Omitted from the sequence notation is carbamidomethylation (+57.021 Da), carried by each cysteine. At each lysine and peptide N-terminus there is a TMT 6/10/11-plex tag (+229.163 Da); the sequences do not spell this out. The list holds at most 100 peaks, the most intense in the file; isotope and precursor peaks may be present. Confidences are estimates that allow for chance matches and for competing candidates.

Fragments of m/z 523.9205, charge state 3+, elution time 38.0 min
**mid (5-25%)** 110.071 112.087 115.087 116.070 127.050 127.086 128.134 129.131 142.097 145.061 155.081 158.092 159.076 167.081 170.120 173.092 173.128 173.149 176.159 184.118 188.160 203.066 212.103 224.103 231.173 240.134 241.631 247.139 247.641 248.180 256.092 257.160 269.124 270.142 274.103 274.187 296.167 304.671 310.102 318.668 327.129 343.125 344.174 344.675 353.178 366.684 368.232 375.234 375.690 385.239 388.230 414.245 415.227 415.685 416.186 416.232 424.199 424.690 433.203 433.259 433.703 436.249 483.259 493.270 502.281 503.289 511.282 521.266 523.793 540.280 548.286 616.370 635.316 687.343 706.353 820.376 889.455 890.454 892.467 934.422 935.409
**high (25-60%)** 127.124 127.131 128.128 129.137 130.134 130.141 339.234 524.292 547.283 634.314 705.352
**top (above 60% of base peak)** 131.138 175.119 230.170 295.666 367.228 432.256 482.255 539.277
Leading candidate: HN(deam)GPNDASDGTVR
Estimated confidence: 99%
Other candidates: n/a
Mods: deamidation on N2 | Precursor mass error: +0.9 ppm | Intensity explained: 76% | Cleavages seen: 12 of 12 | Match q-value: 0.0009 | From protein: Heterogeneous nuclear ribonucleoprotein H3 (HNRNPH3, P31942) | Position in protein: 7-19 | Measured neutral mass: 1568.740 Da
Explained peaks: y1 (175.119), y2 (274.187), y3 (375.234), y4 (432.256), y5 (547.283), y6 (634.314), y7 (705.352), y7++ (353.178), y8 (820.376), y9 (934.422), b1 (367.228), b1++ (184.118), b2 (482.255), b2++ (241.631), b3 (539.277), b3++ (270.142), b4++ (318.668), b5++ (375.690), b6++ (433.203), y1-NH3 (158.092), y2-NH3 (257.160), y4-H2O (414.245), y4-NH3 (415.227), y7-H2O (687.343), y7-H2O++ (344.174), b3-H2O (521.266), b5-H2O++ (366.684), b6-H2O++ (424.199), b6-NH3++ (424.690), a1 (339.234), a3 (511.282), internal GP-CO (127.086), internal GP (155.081), internal AS (159.076), internal SD (203.066), internal PN (212.103), internal DAS-H2O (256.092), internal GPN (269.124), internal DAS (274.103), internal PND (327.129), imm. H (110.071), imm. R-NH3 (112.087), intact tag (230.170), tag reporter (127.124), tag reporter (127.131), tag reporter (128.128), tag reporter (128.134), tag reporter (129.131), tag reporter (129.137), tag reporter (130.134), tag reporter (130.141), tag reporter (131.138), intact tag 13C (231.173), y7-H2O++ 13C (344.675), b1 13C (368.232), y4 13C (433.259), b6++ 13C (433.703), b2 13C (483.259), b3 13C (540.280), y5 13C (548.286), y6 13C (635.316), y7 13C (706.353)

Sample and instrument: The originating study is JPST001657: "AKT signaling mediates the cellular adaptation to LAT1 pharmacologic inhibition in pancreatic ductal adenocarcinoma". Sample from Homo sapiens. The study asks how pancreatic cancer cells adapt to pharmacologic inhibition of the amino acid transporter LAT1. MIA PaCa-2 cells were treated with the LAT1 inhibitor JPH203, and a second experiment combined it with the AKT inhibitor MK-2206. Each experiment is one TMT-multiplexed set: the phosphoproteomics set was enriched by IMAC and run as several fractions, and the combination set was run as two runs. Experimental condition: strain: MIA PaCa-2; material: cells. The peptides result from digestion with trypsin. Spectra were acquired on Q Exactive.